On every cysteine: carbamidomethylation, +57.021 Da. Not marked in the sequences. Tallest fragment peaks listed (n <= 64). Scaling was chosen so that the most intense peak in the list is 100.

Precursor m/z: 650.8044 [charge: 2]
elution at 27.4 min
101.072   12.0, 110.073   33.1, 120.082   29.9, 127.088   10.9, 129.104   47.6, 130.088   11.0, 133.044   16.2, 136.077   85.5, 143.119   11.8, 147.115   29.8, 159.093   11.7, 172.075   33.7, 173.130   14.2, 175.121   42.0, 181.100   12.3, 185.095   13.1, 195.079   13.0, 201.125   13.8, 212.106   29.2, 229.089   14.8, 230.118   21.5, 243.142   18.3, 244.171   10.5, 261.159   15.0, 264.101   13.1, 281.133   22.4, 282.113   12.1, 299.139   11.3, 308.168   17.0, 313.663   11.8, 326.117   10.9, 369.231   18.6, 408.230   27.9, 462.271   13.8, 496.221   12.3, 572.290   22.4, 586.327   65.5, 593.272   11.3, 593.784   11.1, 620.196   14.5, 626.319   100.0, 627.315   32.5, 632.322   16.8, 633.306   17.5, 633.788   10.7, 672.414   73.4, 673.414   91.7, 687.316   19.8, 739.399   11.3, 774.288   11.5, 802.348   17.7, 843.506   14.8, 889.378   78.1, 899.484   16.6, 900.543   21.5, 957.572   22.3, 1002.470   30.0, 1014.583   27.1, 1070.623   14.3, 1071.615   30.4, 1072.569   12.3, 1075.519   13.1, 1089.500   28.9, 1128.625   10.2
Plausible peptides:
- NPSISDDSYFR | 0.99
Elemental formula: C56H81N15O21
Mass error: +16.2 ppm
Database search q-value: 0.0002
Source protein: SURP and G-patch domain-containing protein 2 (SUGP2, Q8IX01)
Location: 94-104
Termini: one end was not made by the enzyme
Order taken from the database: S8-F10
Marked peaks: 136.08 immonium Y | 889.38 y7 | 175.12 y1 | 1002.47 y8 | 120.08 immonium F | 212.11 b2 | 1089.50 y9 | 572.29 y4 | 687.32 y5 | 802.35 y6 | 195.08 b2-17 | 282.11 b3-17 | 299.14 b3 | 593.78 y10^2+

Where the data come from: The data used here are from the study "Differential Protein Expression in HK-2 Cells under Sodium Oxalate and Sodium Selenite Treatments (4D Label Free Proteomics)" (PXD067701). Organism(s): Homo sapiens. Experimental condition: strain: HK-2; material: cells. The protein sample was treated with trypsin for digestion. The peptide ions were fragmented by HCD; the mass spectrometer was Q Exactive.